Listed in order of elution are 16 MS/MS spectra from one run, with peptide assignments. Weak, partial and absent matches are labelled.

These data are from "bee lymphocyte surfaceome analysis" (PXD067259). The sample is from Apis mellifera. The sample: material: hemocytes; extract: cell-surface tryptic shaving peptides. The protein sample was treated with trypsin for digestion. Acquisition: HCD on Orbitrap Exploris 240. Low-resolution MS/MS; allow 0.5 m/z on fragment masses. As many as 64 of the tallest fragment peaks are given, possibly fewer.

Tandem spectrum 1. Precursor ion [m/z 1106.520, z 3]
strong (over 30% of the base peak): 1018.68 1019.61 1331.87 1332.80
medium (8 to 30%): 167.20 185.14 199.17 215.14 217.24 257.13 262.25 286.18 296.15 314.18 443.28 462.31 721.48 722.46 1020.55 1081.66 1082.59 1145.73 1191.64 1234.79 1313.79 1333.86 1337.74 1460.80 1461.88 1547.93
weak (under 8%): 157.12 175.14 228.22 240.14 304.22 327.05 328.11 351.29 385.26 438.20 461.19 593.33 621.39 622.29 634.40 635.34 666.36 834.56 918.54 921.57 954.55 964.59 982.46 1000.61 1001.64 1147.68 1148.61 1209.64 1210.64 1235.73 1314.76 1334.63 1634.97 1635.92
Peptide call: ELAM(ox)QQQHVQQQSESSEPSEPSISTATVSR via the M+2 peak [high]
Share of listed intensity explained: 73%
Peaks accounted for: y1-H2O (157.12), y1 (175.14), a2 (215.14), y2 (262.25), a3 (286.18), b3-H2O (296.15), b3 (314.18), b4-H2O (443.28), b4 (461.19), y4 (462.31), y6 (634.40), y13++ (666.36), y7 (721.48), y7 iso1 (722.46), y8 (834.56), y9 (921.57), a8 (954.55), b8-H2O (964.59), b8 (982.46), y10-H2O (1000.61), y10 (1018.68), y10 iso1 (1019.61), b9 (1081.66), y11 (1147.68), b10-H2O (1191.64), b10 (1209.64), y12 (1234.79), y12 iso1 (1235.73), y13-H2O (1313.79), y13 (1331.87), y13 iso1 (1332.80), b11 (1337.74), y14 (1460.80), y14 iso1 (1461.88), y15 (1547.93), y16 (1634.97), y16 iso1 (1635.92)

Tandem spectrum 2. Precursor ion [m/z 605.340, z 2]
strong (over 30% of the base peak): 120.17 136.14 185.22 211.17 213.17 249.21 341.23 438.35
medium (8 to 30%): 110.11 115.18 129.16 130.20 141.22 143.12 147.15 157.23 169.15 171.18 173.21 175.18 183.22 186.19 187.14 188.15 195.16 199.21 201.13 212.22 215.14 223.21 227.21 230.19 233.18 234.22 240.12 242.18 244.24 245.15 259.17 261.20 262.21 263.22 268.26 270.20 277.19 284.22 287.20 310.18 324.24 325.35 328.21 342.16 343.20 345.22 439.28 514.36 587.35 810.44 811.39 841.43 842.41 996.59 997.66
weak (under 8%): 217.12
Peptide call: VLGMEQLPPPK via the M+1 peak [high]
Share of listed intensity explained: 36%
Peaks accounted for: y1-H2O (129.16), y1 (147.15), a2 (185.22), b2-H2O (195.16), b2 (213.17), y2-NH3 (227.21), a3 (242.18), y2 (244.24), b3 (270.20), y3-NH3 (324.24), y3 (341.23), y4 (438.35), y4 iso1 (439.28), y9 (996.59), y9 iso1 (997.66)

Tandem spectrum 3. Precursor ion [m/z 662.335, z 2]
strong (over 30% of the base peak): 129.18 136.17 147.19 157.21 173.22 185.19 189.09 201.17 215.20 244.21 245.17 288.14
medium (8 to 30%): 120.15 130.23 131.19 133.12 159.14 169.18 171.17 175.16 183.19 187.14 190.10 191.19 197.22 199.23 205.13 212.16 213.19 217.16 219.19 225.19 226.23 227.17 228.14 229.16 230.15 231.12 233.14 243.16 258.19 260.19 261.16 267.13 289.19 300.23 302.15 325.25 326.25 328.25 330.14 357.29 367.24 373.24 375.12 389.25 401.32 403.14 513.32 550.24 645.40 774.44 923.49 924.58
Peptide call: MGVLSDGSYGIPK [high]
Share of listed intensity explained: 34%
Peaks accounted for: y1-H2O (129.18), Y immonium (136.17), y1 (147.19), b2-H2O (171.17), b2 (189.09), y2-H2O (226.23), y2 (244.21), a3 (260.19), b3 (288.14), y3 (357.29), a4 (373.24), b4 (401.32), y9 (923.49)

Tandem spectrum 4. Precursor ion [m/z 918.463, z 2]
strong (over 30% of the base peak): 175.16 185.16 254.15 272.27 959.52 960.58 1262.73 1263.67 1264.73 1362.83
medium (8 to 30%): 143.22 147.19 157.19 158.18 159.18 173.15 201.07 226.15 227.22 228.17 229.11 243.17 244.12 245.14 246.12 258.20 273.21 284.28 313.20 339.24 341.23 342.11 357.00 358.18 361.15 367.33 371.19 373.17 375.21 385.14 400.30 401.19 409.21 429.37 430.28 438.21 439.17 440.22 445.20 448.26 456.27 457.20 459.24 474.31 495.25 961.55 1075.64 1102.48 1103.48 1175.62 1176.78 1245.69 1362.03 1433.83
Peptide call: TTSLAVSTDGNNLLSGER via the M+1 peak [fairly high]
Share of listed intensity explained: 30%
Peaks accounted for: y1-H2O (157.19), y1 or a2 (175.16), b2-H2O (185.16), b3-H2O (272.27), y3 (361.15), a4 (375.21), b4-H2O (385.14), y4 (448.26), b5-H2O (456.27), b5 (474.31), y9 (959.52), y11 (1175.62), y12-NH3 (1245.69), y12 (1262.73)

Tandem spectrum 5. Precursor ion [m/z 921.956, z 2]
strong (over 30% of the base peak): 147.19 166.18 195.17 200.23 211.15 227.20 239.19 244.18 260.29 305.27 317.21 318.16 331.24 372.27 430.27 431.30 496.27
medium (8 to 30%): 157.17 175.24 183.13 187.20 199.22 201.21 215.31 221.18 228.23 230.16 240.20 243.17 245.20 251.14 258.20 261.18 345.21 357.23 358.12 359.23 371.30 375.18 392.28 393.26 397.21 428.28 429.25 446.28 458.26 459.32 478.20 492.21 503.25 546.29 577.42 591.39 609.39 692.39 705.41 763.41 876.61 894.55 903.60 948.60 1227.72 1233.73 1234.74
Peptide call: HTQELTALNEQMDALK via the M+1 peak [high]
Share of listed intensity explained: 36%
Peaks accounted for: y1 (147.19), a2 (211.15), b2-H2O (221.18), b2 (239.19), y2 (260.29), y3 (331.24), y4-H2O (428.28), y4 (446.28), b4-H2O (478.20), b4 (496.27), y5 (577.42), b5-H2O (591.39), b5 (609.39), b6-H2O (692.39), y6 (705.41), b7-H2O (763.41), b8-H2O (876.61), b8 (894.55), y8 (948.60), y11 (1233.73)

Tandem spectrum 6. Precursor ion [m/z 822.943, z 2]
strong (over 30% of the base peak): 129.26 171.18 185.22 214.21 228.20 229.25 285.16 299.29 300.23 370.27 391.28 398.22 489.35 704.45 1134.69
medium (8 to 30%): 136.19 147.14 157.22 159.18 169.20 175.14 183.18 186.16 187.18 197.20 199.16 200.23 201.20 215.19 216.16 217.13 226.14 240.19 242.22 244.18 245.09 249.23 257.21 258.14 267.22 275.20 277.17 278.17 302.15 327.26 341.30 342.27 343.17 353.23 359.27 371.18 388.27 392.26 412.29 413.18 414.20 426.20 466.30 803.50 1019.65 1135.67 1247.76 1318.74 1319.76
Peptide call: IGGVAIDSEVSQTLQK [high]
Share of listed intensity explained: 38%
Peaks accounted for: y1 (147.14), b2 (171.18), a3 (200.23), b3 (228.20), y2-H2O (257.21), y2 (275.20), a4 (299.29), b4 (327.26), y3-H2O or a5 (370.27), y3 (388.27), b5 (398.22), y4 (489.35), y6 (704.45), y7 (803.50), y9 (1019.65), y10 (1134.69), y10 iso1 (1135.67), y11 (1247.76), y12 (1318.74), y12 iso1 (1319.76)

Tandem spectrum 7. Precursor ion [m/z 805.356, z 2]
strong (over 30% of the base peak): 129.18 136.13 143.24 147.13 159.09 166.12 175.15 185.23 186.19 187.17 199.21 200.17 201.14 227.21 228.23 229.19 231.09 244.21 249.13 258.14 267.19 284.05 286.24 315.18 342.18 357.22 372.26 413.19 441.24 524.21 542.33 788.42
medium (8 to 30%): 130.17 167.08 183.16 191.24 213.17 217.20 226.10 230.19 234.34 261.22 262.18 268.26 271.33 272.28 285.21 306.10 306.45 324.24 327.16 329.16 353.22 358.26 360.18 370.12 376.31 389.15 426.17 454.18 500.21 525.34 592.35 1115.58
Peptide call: PEDVTMANAGEVETF [high]
Share of listed intensity explained: 25%
Peaks accounted for: y1 (166.12), a2 (199.21), b2 (227.21), y2 (267.19), b3-H2O (324.24), b3 (342.18), b4 (441.24), b5-H2O (524.21), b5-H2O iso1 (525.34), b5 (542.33), b11 (1115.58)

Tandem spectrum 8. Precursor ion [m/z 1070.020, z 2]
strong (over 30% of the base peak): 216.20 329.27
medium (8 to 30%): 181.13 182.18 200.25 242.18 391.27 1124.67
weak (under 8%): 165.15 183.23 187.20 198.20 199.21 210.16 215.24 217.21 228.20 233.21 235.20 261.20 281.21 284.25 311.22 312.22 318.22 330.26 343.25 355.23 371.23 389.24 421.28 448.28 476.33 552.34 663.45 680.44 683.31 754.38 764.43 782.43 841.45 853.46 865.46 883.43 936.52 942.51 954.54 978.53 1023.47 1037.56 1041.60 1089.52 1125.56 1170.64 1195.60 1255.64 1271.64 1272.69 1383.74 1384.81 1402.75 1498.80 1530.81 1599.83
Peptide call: SQIFSTASDNQHTVTIQVY [fairly high]
Share of listed intensity explained: 48%
Peaks accounted for: y1 (182.18), b2-H2O (198.20), b2-NH3 (199.21), b2 (216.20), y2 (281.21), b3-H2O (311.22), b3 (329.27), y3-H2O (391.27), a4 (448.28), b4 (476.33), y8-H2O (942.51), b14-H2O (1498.80), b15-H2O (1599.83)

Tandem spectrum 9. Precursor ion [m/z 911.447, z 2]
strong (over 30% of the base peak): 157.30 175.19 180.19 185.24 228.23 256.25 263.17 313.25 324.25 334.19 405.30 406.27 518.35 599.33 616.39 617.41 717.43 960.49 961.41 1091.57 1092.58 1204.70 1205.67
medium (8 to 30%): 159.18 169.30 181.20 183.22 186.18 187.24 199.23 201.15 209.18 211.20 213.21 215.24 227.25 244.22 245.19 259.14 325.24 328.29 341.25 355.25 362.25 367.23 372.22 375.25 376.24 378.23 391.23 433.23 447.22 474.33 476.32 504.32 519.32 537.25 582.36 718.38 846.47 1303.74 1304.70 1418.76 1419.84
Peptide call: IAAFDVLMNETPQSER via the M+1 peak [high]
Share of listed intensity explained: 48%
Peaks accounted for: a2 (157.30), y1 (175.19), b2 (185.24), a3 (228.23), b3 (256.25), a4 (375.25), y3 (391.23), b5 (518.35), y4 (519.32), b6-H2O or y5-NH3 (599.33), y5 (616.39), y6 (717.43), y6 iso1 (718.38), y7 (846.47), y8 (960.49), y8 iso1 (961.41), y9 (1091.57), y9 iso1 (1092.58), y10 (1204.70), y11 (1303.74), y11 iso1 (1304.70), y12 (1418.76), y12 iso1 (1419.84)

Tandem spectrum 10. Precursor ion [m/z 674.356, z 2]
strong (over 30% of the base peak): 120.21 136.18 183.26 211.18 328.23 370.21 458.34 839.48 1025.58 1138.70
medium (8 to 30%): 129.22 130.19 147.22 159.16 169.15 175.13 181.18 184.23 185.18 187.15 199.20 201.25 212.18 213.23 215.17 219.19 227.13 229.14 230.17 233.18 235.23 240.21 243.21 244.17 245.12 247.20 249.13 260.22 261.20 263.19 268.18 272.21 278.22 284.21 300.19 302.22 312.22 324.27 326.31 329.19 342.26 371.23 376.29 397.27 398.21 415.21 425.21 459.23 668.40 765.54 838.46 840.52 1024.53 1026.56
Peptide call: PLLWGLSYGGER [low]
Peaks accounted for: Y immonium (136.18), W immonium (159.16), y1 (175.13), a2 (183.26), b2 (211.18), b3 (324.27), y6 (668.40), y8 (838.46), y9 (1024.53)

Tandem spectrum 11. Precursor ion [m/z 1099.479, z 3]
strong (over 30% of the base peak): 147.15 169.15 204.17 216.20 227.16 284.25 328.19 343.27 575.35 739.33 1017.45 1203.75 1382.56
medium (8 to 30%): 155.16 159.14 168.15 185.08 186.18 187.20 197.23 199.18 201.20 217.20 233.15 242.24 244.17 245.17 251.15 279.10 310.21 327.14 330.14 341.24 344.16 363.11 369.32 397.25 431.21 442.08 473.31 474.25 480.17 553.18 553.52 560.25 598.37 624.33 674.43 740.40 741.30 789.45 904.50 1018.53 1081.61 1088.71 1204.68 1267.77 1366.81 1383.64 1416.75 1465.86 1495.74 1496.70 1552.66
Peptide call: HENGDADYDYSDLGPETNVDAIDDVTMPVK via the M+1 peak [high]
Share of listed intensity explained: 44%
Peaks accounted for: y1 (147.15), y3 (343.27), b3-H2O (363.11), y4 (474.25), b5 (553.18), y5 (575.35), b6 (624.33), y6 (674.43), b7 (739.33), b7 iso1 (740.40), y7 (789.45), y8 (904.50), b9 or y9 (1017.45), y10 (1088.71), y11 (1203.75), y11 iso1 (1204.68), b12 (1382.56), b12 iso1 (1383.64), y13 (1416.75), b13 (1495.74), b13 iso1 (1496.70), b14 (1552.66)

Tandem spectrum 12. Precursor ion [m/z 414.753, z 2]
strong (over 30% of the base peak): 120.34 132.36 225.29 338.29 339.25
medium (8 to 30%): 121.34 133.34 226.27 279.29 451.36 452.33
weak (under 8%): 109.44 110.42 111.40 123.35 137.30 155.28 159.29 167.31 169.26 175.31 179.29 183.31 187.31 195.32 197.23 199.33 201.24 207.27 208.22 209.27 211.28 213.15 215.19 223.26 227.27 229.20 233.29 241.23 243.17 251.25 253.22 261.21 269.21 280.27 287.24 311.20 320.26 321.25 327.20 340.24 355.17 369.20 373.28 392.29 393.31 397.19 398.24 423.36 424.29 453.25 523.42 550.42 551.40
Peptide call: SHLLVFL [fairly high]
Share of listed intensity explained: 45%
Peaks accounted for: F immonium (120.34), y1 (132.36), a2 (197.23), b2-H2O (207.27), b2 (225.29), y2 (279.29), b3-H2O (320.26), b3 (338.29), b4 (451.36), b5 (550.42)

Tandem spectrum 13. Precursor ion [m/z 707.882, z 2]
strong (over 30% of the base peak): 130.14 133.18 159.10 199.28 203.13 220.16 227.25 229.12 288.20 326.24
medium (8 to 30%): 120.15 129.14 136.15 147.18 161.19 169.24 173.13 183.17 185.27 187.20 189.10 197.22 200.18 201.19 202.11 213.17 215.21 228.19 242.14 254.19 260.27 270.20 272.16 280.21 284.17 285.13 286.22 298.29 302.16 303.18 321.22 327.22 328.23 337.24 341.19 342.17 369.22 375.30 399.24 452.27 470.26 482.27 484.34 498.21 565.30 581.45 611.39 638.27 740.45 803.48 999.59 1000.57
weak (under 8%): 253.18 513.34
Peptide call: LIVIDGPVTWTSN [high]
Share of listed intensity explained: 38%
Peaks accounted for: y1 (133.18), W immonium (159.10), a2 (199.28), y2-NH3 (203.13), y2 (220.16), b2 (227.25), a3 (298.29), y3 (321.22), b3 (326.24), b6 (611.39)

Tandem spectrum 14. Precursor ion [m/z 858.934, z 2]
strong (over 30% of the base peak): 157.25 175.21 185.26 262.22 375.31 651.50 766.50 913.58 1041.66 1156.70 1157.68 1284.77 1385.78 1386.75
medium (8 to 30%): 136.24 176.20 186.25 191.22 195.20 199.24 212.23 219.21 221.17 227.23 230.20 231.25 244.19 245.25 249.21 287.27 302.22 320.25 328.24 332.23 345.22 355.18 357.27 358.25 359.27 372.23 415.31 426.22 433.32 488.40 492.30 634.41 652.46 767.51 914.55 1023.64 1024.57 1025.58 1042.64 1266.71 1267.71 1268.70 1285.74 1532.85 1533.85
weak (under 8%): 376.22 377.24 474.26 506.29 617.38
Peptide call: IAFTQDQFDYILSR [high]
Share of listed intensity explained: 76%
Peaks accounted for: Y immonium (136.24), a2 (157.25), y1 (175.21), b2 (185.26), y2-H2O (244.19), y2 (262.22), b3 (332.23), y3-H2O (357.27), y3-NH3 (358.25), y3 (375.31), y3 iso1 (376.22), b4-H2O (415.31), b4 (433.32), y4 (488.40), y5-NH3 (634.41), y5 (651.50), y5 iso1 (652.46), y6 (766.50), y6 iso1 (767.51), y7 (913.58), y7 iso1 (914.55), y8-H2O (1023.64), y8-NH3 (1024.57), y8-NH3 iso1 (1025.58), y8 (1041.66), y8 iso1 (1042.64), y9 (1156.70), y9 iso1 (1157.68), y10-H2O (1266.71), y10-NH3 (1267.71), y10-NH3 iso1 (1268.70), y10 (1284.77), y10 iso1 (1285.74), y11 (1385.78), y11 iso1 (1386.75), y12 (1532.85), y12 iso1 (1533.85)

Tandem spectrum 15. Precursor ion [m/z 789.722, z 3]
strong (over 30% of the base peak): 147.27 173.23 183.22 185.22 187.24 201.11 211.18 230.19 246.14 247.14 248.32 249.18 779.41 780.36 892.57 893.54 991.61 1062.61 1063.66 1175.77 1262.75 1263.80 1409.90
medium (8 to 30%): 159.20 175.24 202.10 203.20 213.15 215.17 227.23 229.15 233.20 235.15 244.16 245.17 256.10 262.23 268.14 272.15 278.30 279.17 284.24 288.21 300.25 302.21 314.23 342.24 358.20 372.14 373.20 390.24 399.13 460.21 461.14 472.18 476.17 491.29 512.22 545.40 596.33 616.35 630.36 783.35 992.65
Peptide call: MNSGM(ox)FTTAFSIAVLYRPDTK via the M+1 peak [fairly high]
Share of listed intensity explained: 43%
Peaks accounted for: y1 (147.27), b2-NH3 (229.15), b2 (246.14), y2 (248.32), b4-H2O (372.14), b4 (390.24), y4 (460.21), b11++ (596.33), y5 (616.35), y6 (779.41), y7 (892.57), y7 iso1 (893.54), y8 (991.61), y8 iso1 (992.65), y9 (1062.61), y9 iso1 (1063.66), y10 (1175.77), y11 (1262.75), y11 iso1 (1263.80), y12 (1409.90)

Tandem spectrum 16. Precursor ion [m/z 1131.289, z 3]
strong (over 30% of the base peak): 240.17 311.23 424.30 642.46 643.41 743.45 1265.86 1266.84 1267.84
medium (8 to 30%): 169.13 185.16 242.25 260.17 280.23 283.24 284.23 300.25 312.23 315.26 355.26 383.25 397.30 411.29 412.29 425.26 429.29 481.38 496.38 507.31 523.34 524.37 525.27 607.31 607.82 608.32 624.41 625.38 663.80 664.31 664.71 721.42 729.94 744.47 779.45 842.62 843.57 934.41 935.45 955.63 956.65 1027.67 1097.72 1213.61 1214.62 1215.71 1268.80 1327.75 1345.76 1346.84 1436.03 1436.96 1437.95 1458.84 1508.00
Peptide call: LADEGGYNN(deam)PLSLLVSGAIAGIPAAALVTPADVIK [low]; LADEGGYNNPLSLLVSGAIAGIPAAALVTPADVIK via the M+1 peak [very low]; LADEGGYN(deam)NPLSLLVSGAIAGIPAAALVTPADVIK [very low]
Peaks accounted for (first sequence): b2 (185.16), y2-H2O (242.25), y2 (260.17), b3 (300.25), b4-H2O (411.29), b4 (429.29), y6-H2O (624.41), y6 (642.46), y7 (743.45), y8 (842.62), y8 iso1 (843.57), y9 (955.63), y11 (1097.72), b12-H2O (1214.62), b12-H2O iso1 (1215.71), y13 (1265.86), b27-H2O++ (1266.84), b13-H2O (1327.75), b13 (1345.76), b13 iso1 (1346.84), y15 (1436.03), b14 (1458.84)